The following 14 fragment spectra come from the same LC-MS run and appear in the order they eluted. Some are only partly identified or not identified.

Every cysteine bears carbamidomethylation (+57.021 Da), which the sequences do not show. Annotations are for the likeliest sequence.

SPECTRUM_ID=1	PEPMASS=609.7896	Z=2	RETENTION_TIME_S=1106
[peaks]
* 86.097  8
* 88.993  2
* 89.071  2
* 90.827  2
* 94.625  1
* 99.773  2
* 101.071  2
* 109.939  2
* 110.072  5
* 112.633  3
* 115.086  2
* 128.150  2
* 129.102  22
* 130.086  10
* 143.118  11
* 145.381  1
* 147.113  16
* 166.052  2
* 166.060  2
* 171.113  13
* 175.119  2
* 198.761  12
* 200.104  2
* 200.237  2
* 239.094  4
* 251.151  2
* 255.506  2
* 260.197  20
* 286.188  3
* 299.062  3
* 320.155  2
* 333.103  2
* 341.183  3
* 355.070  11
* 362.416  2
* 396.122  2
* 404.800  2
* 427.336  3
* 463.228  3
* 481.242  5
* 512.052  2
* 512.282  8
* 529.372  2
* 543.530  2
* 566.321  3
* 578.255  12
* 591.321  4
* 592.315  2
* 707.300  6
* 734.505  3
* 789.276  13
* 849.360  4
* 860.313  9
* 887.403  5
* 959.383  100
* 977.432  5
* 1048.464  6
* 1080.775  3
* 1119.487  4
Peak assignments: 147.113 (y1 +K); 260.197 (y2 +I); 512.282 (y4 +HD); 977.432 (y8); 1048.464 (y9 +A); 171.113 (b2 +VA); 578.255 (b6); 707.300 (b7 +E); 959.383 (b9 +HD); 129.102 (y1-H2O); 130.086 (y1-NH3); 143.118 (a2); 200.104 (internal AQ); 86.097 (imm L/I); 101.071 (imm Q); 110.072 (imm H)
Best hit: VAAQADEHDIK plus a sodium ion in place of a proton (+21.982 Da), site not determined
Conf.: strong, 90%

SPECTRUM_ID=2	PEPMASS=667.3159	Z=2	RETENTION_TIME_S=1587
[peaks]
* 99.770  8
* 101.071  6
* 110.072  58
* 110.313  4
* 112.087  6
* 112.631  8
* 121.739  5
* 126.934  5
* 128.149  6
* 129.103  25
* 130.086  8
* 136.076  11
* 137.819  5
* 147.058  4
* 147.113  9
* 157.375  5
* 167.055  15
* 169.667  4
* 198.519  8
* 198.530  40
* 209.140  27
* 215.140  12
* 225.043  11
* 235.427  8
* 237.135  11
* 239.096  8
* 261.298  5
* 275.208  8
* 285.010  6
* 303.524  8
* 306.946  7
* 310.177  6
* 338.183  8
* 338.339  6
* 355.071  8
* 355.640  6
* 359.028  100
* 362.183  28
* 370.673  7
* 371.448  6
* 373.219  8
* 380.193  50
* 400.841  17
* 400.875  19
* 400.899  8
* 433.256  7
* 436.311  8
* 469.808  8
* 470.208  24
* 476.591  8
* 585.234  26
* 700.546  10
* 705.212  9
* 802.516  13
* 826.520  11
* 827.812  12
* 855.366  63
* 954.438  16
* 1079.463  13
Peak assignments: 147.113 (y1 +K); 310.177 (y2 +Y); 470.208 (y3 +C); 585.234 (y4 +N(deam)); 855.366 (y7 +AAQ); 954.438 (y8 +V); 380.193 (b3 +EIH); 129.103 (y1-H2O); 130.086 (y1-NH3); 362.183 (b3-H2O); 215.140 (a2); 101.071 (imm Q); 110.072 (imm H); 136.076 (imm Y)
Best hit: EIHVAAQN(deam)CYK
Conf.: very strong, 98%
Intensity explained: 40%; Bonds covered: 6 of 10; Residues the ladder does not order: E1-H3, A5-Q7

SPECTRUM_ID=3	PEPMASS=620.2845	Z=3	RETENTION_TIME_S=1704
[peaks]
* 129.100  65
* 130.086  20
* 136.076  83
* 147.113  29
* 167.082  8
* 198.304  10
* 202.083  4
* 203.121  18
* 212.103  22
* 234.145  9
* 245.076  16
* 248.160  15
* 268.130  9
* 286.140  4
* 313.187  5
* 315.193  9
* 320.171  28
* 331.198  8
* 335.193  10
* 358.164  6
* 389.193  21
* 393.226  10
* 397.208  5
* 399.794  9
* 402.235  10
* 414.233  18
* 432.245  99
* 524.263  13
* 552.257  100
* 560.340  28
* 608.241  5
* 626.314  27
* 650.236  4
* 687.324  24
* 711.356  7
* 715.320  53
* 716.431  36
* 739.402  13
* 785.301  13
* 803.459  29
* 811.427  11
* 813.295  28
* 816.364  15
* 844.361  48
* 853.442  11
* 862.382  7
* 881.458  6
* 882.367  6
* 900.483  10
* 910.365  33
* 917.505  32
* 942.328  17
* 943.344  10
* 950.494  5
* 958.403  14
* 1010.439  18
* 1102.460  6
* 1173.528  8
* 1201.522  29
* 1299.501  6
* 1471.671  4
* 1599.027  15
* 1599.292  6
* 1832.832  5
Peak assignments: 147.113 (y1 +K); 248.160 (y2 +T); 335.193 (y3 +S); 432.245 (y4 +P); 560.340 (y5 +K); 716.431 (y7 +GV); 803.459 (y8 +S); 402.235 (y8^2+); 917.505 (y9 +N); 320.171 (b2 +RY); 650.236 (b4 +S(ph)Y); 813.295 (b5 +Y); 1299.501 (b10); 130.086 (y1-NH3); 414.233 (y4-H2O); 393.226 (y8-H2O^2+); 900.483 (y9-NH3); 389.193 (b3-H3PO4); 552.257 (b4-H3PO4); 715.320 (b5-H3PO4); 358.164 (b5-H3PO4^2+); 844.361 (b6-H3PO4); 958.403 (b7-H3PO4); 1102.460 (b9-H3PO4); 1201.522 (b10-H3PO4); 785.301 (a5); 202.083 (internal NS); 268.130 (internal PST-H2O); 286.140 (internal PST); 313.187 (internal KPS); 136.076 (imm Y)
Best hit: RYS(ph)YYENSGVKPSTK
Conf.: very strong, 99%
Intensity explained: 65%; Bonds covered: 11 of 14; Residues the ladder does not order: R1-Y2, S3-Y4, G9-V10

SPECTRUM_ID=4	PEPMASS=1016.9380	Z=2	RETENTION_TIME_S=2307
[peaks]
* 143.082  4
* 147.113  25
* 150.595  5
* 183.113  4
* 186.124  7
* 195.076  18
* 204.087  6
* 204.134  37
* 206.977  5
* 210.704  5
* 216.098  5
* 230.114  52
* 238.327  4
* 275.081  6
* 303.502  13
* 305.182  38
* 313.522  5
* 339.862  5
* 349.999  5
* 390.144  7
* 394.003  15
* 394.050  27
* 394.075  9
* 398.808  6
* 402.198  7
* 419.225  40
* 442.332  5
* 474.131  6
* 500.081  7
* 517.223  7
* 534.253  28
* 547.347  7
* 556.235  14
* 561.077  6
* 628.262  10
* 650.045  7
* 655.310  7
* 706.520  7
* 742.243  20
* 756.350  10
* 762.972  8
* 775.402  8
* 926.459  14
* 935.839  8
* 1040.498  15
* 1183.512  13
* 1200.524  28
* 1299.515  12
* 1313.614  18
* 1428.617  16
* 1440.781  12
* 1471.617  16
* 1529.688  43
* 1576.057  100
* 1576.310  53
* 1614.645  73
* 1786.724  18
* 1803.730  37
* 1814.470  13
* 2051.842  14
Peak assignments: 147.113 (y1 +K); 204.134 (y2 +G); 305.182 (y3 +T); 419.225 (y4 +N); 556.235 (y5 +D(na)); 756.350 (y7 +TV); 926.459 (y9 +GL); 1040.498 (y10 +N); 1200.524 (y11 +C); 1313.614 (y12 +L); 1529.688 (y14 +TD); 230.114 (b2 +TQ); 390.144 (b3 +C); 1614.645 (b14); 186.124 (y2-H2O); 402.198 (y4-NH3); 1183.512 (y11-NH3); 1786.724 (y16-NH3); 216.098 (internal NT); 275.081 (internal CN)
Best hit: TQCNTDLCNGLTVDNTGK plus a sodium ion in place of a proton (+21.982 Da), site not determined
Conf.: strong, 90%

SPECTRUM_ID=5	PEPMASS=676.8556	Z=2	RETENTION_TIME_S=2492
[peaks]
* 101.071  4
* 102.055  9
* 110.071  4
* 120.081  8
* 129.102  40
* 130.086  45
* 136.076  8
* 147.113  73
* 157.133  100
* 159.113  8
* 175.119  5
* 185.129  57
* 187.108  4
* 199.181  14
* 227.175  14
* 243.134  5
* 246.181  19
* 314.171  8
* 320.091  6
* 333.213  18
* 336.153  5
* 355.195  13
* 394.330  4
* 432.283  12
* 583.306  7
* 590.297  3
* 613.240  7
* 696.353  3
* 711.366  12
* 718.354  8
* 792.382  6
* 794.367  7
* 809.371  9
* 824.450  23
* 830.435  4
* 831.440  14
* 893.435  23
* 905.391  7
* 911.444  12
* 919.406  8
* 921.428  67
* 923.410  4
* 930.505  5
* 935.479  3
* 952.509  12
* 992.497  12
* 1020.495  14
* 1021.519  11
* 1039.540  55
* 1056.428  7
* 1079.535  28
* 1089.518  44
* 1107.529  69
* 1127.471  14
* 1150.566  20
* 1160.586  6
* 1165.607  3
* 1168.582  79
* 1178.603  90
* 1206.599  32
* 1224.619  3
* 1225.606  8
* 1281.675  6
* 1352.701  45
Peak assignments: 147.113 (y1 +K); 246.181 (y2 +V); 333.213 (y3 +S); 432.283 (y4 +V); 583.306 (y5 +E(na)); 711.366 (y6 +Q); 824.450 (y7 +L); 952.509 (y8 +Q); 1039.540 (y9 +S); 1168.582 (y10 +E); 1281.675 (y11 +L); 185.129 (b2 +AL); 314.171 (b3 +E); 921.428 (b8); 1020.495 (b9 +V); 1107.529 (b10 +S); 1206.599 (b11 +V); 129.102 (y1-H2O); 130.086 (y1-NH3); 935.479 (y8-NH3); 1150.566 (y10-H2O); 1089.518 (b10-H2O); 157.133 (a2); 893.435 (a8); 992.497 (a9); 1079.535 (a10); 1178.603 (a11); 1352.701 (parent); 159.113 (internal VS-CO); 187.108 (internal VS); 243.134 (internal LE); 101.071 (imm Q); 102.055 (imm E)
Best hit: ALESQLQEVSVK with a sodium ion in place of a proton (+21.982 Da) (unlocalised)
Conf.: strong, 90%

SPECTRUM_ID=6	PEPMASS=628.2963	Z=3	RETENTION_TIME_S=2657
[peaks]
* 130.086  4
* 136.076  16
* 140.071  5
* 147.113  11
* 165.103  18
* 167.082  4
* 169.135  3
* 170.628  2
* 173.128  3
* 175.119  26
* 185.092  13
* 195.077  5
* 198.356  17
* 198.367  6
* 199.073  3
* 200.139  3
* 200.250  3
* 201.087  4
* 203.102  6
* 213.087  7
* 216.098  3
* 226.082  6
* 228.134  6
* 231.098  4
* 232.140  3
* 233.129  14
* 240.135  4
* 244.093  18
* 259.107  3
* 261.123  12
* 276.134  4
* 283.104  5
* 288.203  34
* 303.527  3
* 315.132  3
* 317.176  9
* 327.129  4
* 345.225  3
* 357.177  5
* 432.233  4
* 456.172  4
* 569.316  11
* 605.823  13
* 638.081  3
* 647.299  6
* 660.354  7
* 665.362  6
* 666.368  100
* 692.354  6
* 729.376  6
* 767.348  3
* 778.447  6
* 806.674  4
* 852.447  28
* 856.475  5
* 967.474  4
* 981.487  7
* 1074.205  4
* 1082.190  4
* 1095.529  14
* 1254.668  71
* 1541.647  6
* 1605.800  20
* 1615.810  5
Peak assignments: 175.119 (y1 +R); 232.140 (y2 +G); 345.225 (y3 +I); 569.316 (y5 +HS); 666.368 (y6 +P); 852.447 (y7 +W); 981.487 (y8 +E); 1095.529 (y9 +N); 231.098 (b2 +ET); 213.087 (b2-H2O); 327.129 (b3-H2O); 456.172 (b4-H2O); 203.102 (a2); 315.132 (internal NEA); 357.177 (internal ELN)
Best hit: ETNEAELNEWPHSIGR isolated at M+1
Conf.: very strong, 99%
Intensity explained: 34%; Bonds covered: 9 of 15; Residues the ladder does not order: E1-T2, N3-L7, H12-S13

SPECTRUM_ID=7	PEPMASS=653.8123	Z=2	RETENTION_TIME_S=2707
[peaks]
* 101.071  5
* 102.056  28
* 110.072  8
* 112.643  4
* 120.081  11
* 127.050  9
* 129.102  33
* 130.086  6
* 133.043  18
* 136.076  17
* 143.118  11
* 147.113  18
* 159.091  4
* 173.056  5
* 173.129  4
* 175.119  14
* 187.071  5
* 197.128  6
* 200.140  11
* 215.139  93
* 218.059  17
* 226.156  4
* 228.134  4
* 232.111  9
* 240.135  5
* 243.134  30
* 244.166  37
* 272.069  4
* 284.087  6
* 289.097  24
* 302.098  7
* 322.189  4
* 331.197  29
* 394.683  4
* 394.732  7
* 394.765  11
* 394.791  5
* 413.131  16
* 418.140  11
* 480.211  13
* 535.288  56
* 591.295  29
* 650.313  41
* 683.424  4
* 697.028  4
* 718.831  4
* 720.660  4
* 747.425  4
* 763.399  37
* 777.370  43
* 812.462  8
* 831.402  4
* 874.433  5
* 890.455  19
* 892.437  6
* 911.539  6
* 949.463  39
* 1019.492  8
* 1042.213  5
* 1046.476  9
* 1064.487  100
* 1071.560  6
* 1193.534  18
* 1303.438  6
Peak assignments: 147.113 (y1 +K); 244.166 (y2 +P); 331.197 (y3 +S); 535.288 (y5 +GF); 650.313 (y6 +D); 763.399 (y7 +L); 892.437 (y8 +E); 949.463 (y9 +G); 1064.487 (y10 +N(deam)); 1193.534 (y11 +E); 243.134 (b2 +IE); 129.102 (y1-H2O); 130.086 (y1-NH3); 226.156 (y2-H2O); 874.433 (y8-H2O); 1046.476 (y10-H2O); 215.139 (a2); 173.056 (internal N(deam)G); 187.071 (internal GE); 284.087 (internal EN(deam)G-H2O); 302.098 (internal EN(deam)G); 102.056 (imm E); 120.081 (imm F)
Best hit: IEN(deam)GELDGFSPK
Conf.: very strong, 99%
Intensity explained: 61%; Bonds covered: 10 of 11; Residues the ladder does not order: G8-F9

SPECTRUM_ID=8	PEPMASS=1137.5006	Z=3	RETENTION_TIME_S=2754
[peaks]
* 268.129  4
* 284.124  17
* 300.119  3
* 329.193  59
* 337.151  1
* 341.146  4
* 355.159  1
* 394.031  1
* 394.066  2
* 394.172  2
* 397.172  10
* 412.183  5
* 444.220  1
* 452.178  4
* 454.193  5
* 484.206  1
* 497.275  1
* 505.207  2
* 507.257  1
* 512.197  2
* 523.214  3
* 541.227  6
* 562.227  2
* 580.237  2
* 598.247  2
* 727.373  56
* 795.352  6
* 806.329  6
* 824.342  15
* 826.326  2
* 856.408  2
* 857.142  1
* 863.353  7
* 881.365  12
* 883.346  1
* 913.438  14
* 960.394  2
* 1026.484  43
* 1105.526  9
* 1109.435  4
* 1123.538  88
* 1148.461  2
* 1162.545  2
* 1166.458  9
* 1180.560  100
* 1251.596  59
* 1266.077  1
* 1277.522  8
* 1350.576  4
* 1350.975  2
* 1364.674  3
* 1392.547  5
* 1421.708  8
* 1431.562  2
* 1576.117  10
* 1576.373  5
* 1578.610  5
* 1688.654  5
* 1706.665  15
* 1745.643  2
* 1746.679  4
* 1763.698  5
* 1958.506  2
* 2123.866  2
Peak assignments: 329.193 (y3 +GPR); 444.220 (y4 +D); 727.373 (y7 +P(ox)GL); 856.408 (y8 +E); 913.438 (y9 +G); 1026.484 (y10 +P(ox)); 1123.538 (y11 +P); 1180.560 (y12 +G); 1251.596 (y13 +A); 1364.674 (y14 +L); 1421.708 (y15 +G); 268.129 (b3 +GP(ox)P); 412.183 (b5 +GS); 541.227 (b6 +E); 598.247 (b7 +G); 824.342 (b9 +PE); 881.365 (b10 +G); 1277.522 (b14); 1392.547 (b15 +D); 1578.610 (b17 +GE); 1706.665 (b18 +Q); 1763.698 (b19 +G); 1105.526 (y11-H2O); 1162.545 (y12-H2O); 394.172 (b5-H2O); 523.214 (b6-H2O); 580.237 (b7-H2O); 806.329 (b9-H2O); 863.353 (b10-H2O); 1431.562 (b16-H2O); 1688.654 (b18-H2O); 1746.679 (b19-NH3); 284.124 (internal EGP); 300.119 (internal P(ox)GE); 341.146 (internal GPEG); 355.159 (internal P(ox)PGS); 397.172 (internal EGPP(ox)); 484.206 (internal P(ox)PGSE); 512.197 (internal PP(ox)GED)
Best hit: GP(ox)PGSEGPEGPP(ox)GEDGEQGPEGLAGPP(ox)GEP(ox)GLDGPR
Conf.: weak, 45%
Lower-ranked matches: GPP(ox)GSEGPEGP(ox)PGEDGEQGPEGLAGPP(ox)GEP(ox)GLDGPR, very weak, 30%
The fragments leave the site open.

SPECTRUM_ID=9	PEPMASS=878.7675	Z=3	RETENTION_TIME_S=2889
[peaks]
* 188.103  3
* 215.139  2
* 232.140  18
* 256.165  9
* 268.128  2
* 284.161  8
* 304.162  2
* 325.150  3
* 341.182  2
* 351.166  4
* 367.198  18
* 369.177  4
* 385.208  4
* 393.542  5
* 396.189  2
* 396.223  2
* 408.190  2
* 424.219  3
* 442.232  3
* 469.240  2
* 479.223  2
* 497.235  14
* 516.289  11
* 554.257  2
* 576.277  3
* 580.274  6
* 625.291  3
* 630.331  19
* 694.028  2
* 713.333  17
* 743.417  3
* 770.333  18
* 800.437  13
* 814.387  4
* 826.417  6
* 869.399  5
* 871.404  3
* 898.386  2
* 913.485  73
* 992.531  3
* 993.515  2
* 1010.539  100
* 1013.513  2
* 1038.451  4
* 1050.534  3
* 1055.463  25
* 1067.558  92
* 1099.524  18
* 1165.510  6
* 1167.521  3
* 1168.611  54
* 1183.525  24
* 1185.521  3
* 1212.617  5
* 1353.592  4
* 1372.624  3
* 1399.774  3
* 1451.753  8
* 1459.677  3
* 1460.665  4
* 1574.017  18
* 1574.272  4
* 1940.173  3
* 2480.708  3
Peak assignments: 232.140 (y2 +GR); 516.289 (y5 +GNI); 630.331 (y6 +N); 743.417 (y7 +L); 800.437 (y8 +G); 913.485 (y9 +P(ox)); 1010.539 (y10 +P); 1067.558 (y11 +G); 1168.611 (y12 +T); 1451.753 (y15 +P(ox)GL); 396.189 (b5); 497.235 (b6 +T); 554.257 (b7 +G); 625.291 (b8 +A); 898.386 (b11 +TGD); 1183.525 (b14 +VGE); 1353.592 (b16 +P(ox)G); 993.515 (y10-NH3); 1050.534 (y11-NH3); 479.223 (b6-H2O); 1165.510 (b14-H2O); 469.240 (a6); 215.139 (internal LT); 268.128 (internal P(ox)GP); 284.161 (internal P(ox)GL); 325.150 (internal GPP(ox)G); 369.177 (internal P(ox)GPT); 385.208 (internal P(ox)GLT); 442.232 (internal P(ox)GLTG)
Best hit: GAP(ox)GPTGATGDVGEP(ox)GLTGPP(ox)GLNGNIGR
Conf.: moderate, 65%

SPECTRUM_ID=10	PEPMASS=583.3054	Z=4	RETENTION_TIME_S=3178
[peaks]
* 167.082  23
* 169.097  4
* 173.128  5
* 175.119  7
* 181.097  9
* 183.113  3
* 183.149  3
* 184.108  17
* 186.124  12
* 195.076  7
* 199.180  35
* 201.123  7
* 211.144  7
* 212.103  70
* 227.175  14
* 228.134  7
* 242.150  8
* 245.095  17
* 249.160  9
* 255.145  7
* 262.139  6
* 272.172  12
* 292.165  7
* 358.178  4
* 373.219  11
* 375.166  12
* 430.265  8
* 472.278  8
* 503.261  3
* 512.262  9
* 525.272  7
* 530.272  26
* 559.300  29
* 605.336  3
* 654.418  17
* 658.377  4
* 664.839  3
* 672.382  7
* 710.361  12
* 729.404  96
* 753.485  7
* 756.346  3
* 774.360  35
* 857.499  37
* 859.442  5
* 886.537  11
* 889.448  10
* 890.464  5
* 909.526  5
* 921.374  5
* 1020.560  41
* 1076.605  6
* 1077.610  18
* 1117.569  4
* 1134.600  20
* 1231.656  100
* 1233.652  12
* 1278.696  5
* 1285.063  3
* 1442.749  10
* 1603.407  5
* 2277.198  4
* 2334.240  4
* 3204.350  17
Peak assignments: 175.119 (y1 +R); 272.172 (y2 +P); 373.219 (y3 +T); 559.300 (y4 +W); 672.382 (y5 +I); 729.404 (y6 +G); 857.499 (y7 +K); 1020.560 (y8 +Y); 1134.600 (y9 +N); 1231.656 (y10 +P); 1442.749 (y12 +PN); 186.124 (b2 +GK); 530.272 (b5 +WSA); 774.360 (b7 +PM(ox)); 255.145 (y2-NH3); 1117.569 (y9-NH3); 664.839 (y11-NH3^2+); 169.097 (b2-NH3); 512.262 (b5-H2O); 710.361 (b7-CH4SO); 756.346 (b7-H2O); 183.149 (internal IP-CO); 184.108 (internal PN-CO); 211.144 (internal IP); 212.103 (internal PN); 245.095 (internal PM(ox)); 292.165 (internal YK); 358.178 (internal PM(ox)I); 375.166 (internal PNY); 503.261 (internal PNYK)
Best hit: GKWSAPM(ox)IPNPNYKGIWTPR isolated at M+1
Conf.: weak, 60%
Lower-ranked matches: GKWSAP(ox)MIPNPNYKGIWTPR isolated at M+1, very weak, 35%
The fragments leave the site open.

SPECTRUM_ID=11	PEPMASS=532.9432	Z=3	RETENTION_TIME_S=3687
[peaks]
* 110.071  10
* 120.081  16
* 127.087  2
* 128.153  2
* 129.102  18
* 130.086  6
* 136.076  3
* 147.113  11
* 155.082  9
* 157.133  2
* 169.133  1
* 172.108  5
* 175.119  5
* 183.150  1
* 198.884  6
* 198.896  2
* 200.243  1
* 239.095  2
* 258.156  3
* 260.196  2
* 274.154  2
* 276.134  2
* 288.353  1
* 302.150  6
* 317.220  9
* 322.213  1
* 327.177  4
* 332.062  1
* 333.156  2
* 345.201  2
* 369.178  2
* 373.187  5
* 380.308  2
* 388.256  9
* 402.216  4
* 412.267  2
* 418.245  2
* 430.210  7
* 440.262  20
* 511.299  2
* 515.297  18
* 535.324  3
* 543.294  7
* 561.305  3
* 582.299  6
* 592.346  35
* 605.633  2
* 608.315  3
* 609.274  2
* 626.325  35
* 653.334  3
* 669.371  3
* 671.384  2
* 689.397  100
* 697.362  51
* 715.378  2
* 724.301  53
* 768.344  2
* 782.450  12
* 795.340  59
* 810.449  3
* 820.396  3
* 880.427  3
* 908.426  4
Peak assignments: 147.113 (y1 +K); 260.196 (y2 +L); 317.220 (y3 +G); 388.256 (y4 +A); 535.324 (y5 +F); 592.346 (y6 +G); 689.397 (y7 +P); 345.201 (y7^2+); 258.156 (b2 +RT); 609.274 (b5 +S(ph)LA); 724.301 (b6 +D); 795.340 (b7 +A); 908.426 (b8 +I); 129.102 (y1-H2O); 130.086 (y1-NH3); 327.177 (b3-H3PO4); 440.262 (b4-H3PO4); 511.299 (b5-H3PO4); 626.325 (b6-H3PO4); 697.362 (b7-H3PO4); 810.449 (b8-H3PO4); 880.427 (a8); 127.087 (internal PG-CO); 155.082 (internal PG); 276.134 (internal GFA); 302.150 (internal PGF); 333.156 (internal GFAG); 373.187 (internal PGFA); 430.210 (internal PGFAG); 543.294 (internal PGFAGL); 120.081 (imm F)
Best hit: RTS(ph)LADAIPGFAGLK
Conf.: strong, 95%
Intensity explained: 81%; Bonds covered: 11 of 14; Residues the ladder does not order: R1-T2, S3-A5

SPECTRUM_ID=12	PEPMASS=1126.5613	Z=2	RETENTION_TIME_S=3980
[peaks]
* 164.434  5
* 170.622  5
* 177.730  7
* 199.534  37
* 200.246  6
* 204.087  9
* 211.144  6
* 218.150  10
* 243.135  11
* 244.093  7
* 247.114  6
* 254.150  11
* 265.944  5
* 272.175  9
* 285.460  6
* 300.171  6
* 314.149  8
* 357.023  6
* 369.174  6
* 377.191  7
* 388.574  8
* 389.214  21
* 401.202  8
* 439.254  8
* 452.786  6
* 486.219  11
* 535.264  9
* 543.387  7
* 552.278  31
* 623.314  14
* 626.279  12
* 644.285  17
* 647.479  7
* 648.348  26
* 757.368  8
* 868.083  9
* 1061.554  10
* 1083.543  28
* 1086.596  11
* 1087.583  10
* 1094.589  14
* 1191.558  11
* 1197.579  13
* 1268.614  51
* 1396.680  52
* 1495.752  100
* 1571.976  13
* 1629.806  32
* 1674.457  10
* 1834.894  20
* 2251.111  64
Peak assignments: 218.150 (y2 +AK); 389.214 (y4 +GN); 552.278 (y5 +Y); 623.314 (y6 +A); 1083.543 (y10); 1197.579 (y11 +N); 1268.614 (y12 +A); 1396.680 (y13 +Q); 1495.752 (y14 +V); 401.202 (b4); 644.285 (b6 +DQ); 757.368 (b7 +I); 1629.806 (b15); 1834.894 (y17-NH3); 254.150 (b3-H2O); 626.279 (b6-H2O); 243.135 (internal LE); 244.093 (internal DQ); 486.219 (internal LEDQ)
Best hit: GTLEDQIVQANPVLEAYGNAK with a sodium ion in place of a proton (+21.982 Da); the site is not settled
Conf.: strong, 90%

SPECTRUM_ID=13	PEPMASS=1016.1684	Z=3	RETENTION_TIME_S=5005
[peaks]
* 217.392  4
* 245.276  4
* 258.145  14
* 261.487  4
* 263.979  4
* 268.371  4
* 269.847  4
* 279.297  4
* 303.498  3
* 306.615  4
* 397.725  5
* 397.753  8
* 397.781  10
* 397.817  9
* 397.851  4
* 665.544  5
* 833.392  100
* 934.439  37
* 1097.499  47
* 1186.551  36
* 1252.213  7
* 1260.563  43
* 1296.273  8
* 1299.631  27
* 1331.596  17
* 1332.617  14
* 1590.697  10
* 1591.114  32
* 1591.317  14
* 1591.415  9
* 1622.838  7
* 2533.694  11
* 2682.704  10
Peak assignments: 833.392 (y8); 934.439 (y9 +T); 1097.499 (y10 +Y); 1260.563 (y11 +Y); 1331.596 (y12 +A); 258.145 (b3 +SGL)
Best hit: SGLLPLCNEAM(ox)ILGEVAYYTPSGGLSCR isolated at M+2
Conf.: weak, 45%
Lower-ranked matches: SGLLP(ox)LCNEAMILGEVAYYTPSGGLSCR isolated at M+2, very weak, 10%
The fragments leave the site open.

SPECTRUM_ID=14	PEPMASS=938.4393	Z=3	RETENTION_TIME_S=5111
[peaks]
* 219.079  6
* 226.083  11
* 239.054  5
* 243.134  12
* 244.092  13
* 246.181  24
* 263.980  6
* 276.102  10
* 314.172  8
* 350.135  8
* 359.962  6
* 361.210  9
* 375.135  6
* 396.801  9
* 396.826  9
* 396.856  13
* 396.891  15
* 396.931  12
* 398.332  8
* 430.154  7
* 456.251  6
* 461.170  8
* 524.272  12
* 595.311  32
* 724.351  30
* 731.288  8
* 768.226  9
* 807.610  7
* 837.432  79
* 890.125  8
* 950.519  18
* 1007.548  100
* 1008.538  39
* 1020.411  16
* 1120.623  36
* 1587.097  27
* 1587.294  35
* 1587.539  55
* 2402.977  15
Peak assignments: 246.181 (y2 +VK); 361.210 (y3 +D); 524.272 (y4 +Y); 595.311 (y5 +A); 724.351 (y6 +E); 837.432 (y7 +I); 950.519 (y8 +I); 1007.548 (y9 +G); 1120.623 (y10 +L); 219.079 (b2 +SM); 276.102 (b3 +G); 1020.411 (b10); 731.288 (b7-H2O); 226.083 (internal NE-H2O); 243.134 (internal EL); 244.092 (internal NE); 314.172 (internal IEA); 350.135 (internal AYD); 375.135 (internal MNE)
Best hit: SMGLDMNN(deam)GVIADMNELGIIEAYDVK
Conf.: moderate, 80%
Lower-ranked matches: SMGLDMN(deam)NGVIADMNELGIIEAYDVK, very weak, 10%

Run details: organism=Schistosoma mansoni. Experimental condition: material: esophageal fragment; time: adult, 45 days after mouse infection. Cleaved with trypsin.